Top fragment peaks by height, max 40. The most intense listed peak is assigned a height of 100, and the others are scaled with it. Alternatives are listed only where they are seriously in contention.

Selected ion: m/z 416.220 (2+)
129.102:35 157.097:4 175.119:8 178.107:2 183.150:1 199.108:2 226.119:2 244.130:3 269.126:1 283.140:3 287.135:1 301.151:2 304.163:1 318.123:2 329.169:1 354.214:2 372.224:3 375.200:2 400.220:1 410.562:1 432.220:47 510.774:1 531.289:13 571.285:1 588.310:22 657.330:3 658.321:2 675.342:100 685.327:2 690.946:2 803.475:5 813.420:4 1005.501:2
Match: GVSGVGAER (99%)
Elemental formula: C33H58N12O13 | Backbone bonds with an ion: 7 of 8 | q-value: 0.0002 | Protein: Calcium/calmodulin-dependent protein kinase type 1D (CAMK1D, Q8IU85) | Position in protein: 362-370 | Stretches of unproven order: G1-V2
Peak assignments: 175.12 is y1; 304.16 is y2; 375.20 is y3; 432.22 is y4; 531.29 is y5; 588.31 is y6; 675.34 is y7; 157.10 is b2; 244.13 is b3; 301.15 is b4; 400.22 is b5; 287.14 is y2-NH3; 571.29 is y6-NH3; 658.32 is y7-NH3; 329.17 is y7-H2O^2+; 226.12 is b3-H2O; 283.14 is b4-H2O; 129.10 is a2; 372.22 is a5

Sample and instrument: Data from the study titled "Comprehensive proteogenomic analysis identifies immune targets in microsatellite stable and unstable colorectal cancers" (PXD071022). The sample was obtained from Homo sapiens. Experimental condition: material: primary tumor tissue (colon); clinical group: colorectal adenocarcinoma; extract: HLA class I peptides (W6/32 immunoprecipitation). These are peptides measured without any protease digest. The spectra were recorded on Orbitrap Ascend.